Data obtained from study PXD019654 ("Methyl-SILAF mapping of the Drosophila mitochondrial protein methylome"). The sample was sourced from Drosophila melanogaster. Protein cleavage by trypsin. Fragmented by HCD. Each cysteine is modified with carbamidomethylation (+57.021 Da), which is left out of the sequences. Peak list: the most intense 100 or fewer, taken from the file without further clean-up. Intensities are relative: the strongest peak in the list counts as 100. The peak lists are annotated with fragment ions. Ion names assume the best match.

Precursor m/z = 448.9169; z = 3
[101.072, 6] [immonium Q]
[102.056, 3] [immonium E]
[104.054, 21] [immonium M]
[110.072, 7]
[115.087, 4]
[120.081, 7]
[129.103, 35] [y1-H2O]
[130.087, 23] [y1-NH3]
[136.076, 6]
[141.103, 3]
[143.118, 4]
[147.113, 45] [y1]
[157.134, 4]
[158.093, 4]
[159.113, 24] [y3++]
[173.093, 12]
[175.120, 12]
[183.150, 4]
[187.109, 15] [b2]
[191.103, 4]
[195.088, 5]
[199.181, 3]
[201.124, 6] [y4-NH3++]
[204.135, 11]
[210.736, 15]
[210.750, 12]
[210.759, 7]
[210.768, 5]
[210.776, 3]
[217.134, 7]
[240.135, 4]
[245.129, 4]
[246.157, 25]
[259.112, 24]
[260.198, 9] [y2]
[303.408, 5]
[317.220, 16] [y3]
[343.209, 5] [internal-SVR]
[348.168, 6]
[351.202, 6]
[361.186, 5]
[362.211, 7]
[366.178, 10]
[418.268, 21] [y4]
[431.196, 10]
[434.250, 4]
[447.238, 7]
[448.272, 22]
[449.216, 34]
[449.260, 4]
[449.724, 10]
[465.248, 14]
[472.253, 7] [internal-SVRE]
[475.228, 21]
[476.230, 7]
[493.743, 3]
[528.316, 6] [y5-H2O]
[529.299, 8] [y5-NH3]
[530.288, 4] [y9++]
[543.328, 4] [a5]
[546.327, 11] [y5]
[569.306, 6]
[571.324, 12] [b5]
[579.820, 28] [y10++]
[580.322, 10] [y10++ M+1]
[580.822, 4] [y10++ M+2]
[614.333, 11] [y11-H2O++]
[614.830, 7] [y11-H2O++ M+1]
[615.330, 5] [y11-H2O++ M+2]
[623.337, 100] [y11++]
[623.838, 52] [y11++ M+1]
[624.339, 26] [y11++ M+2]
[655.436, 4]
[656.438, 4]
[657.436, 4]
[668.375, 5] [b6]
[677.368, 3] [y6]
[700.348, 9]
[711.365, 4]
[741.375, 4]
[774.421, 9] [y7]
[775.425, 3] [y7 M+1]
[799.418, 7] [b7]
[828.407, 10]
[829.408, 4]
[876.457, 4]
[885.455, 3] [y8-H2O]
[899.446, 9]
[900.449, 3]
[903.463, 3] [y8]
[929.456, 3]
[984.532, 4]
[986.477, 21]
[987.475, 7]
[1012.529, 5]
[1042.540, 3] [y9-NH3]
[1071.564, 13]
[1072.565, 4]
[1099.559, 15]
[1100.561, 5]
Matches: {"VSVREPMQTGIK": "secure"}
Modified residues: none
Calculated mass: 1343.7231 Da
Mass error: +4.3 ppm
Explained intensity: 52%
Backbone bonds with an ion: 11 of 11
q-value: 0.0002
Source protein: ATP synthase subunit alpha, mitochondrial (blw, P35381)
Location: 182-193
Precursor neutral mass: 1343.729 Da
Order not fixed by the main ion series: none